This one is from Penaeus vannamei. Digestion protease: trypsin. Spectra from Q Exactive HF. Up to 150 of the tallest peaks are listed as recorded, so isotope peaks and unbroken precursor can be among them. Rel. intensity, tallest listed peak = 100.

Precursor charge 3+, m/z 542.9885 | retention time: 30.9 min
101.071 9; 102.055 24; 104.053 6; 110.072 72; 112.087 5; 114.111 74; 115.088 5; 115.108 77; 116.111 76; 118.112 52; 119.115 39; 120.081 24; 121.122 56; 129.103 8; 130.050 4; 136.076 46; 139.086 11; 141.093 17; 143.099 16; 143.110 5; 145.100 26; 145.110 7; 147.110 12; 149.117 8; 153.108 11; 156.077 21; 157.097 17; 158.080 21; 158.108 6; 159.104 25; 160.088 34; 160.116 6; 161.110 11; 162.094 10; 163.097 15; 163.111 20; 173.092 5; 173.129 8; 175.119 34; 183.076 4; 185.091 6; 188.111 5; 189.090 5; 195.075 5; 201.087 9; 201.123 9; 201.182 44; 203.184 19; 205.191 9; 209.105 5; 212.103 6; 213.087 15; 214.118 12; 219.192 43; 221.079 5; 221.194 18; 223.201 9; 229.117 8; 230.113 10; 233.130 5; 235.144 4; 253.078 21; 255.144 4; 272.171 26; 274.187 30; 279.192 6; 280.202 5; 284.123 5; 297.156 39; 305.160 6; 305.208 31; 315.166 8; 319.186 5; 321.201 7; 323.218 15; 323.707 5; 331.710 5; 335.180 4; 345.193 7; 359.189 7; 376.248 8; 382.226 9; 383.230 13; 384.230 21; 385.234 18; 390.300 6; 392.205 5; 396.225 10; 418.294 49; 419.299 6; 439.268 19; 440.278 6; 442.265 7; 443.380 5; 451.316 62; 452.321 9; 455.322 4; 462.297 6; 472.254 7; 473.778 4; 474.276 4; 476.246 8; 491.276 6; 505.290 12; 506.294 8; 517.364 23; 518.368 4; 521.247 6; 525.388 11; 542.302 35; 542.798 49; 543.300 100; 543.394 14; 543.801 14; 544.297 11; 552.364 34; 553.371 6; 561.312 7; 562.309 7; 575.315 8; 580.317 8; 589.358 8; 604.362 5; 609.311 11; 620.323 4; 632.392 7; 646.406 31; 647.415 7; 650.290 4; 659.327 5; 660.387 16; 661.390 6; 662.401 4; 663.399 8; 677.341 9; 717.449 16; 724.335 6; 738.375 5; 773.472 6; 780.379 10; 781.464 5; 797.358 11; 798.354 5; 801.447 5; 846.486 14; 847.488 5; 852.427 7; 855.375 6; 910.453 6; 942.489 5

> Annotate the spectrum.
101.071 -> imm Q; 102.055 -> imm E; 114.111 -> tag reporter; 115.108 -> tag reporter; 116.111 -> tag reporter; 118.112 -> tag reporter; 119.115 -> tag reporter; 121.122 -> tag reporter; 331.710 -> y3-H2O++; 382.226 -> y4-H2O++; 390.300 -> a1; 418.294 -> b1; 419.299 -> b1 iso1; 451.316 -> y1; 452.321 -> y1 iso1; 491.276 -> y6++; 517.364 -> b2; 518.368 -> b2 iso1; 552.364 -> y2; 553.371 -> y2 iso1; 646.406 -> b3; 647.415 -> b3 iso1; 663.399 -> y3-NH3; 717.449 -> b4; 781.464 -> y4; 846.486 -> b5; 847.488 -> b5 iso1

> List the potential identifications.
1) (itraq8)-IVEAETQTK(itraq8) | 99%

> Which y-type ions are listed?
y1, y2, y4 and y6.

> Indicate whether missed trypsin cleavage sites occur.
Zero missed sites.

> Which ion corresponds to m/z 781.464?
m/z 781.464 is y4: the last 4 residues (TQTK), charge 1+.

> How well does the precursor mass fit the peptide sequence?
By calculation the m/z is 542.9889, which means an error of -0.8 ppm.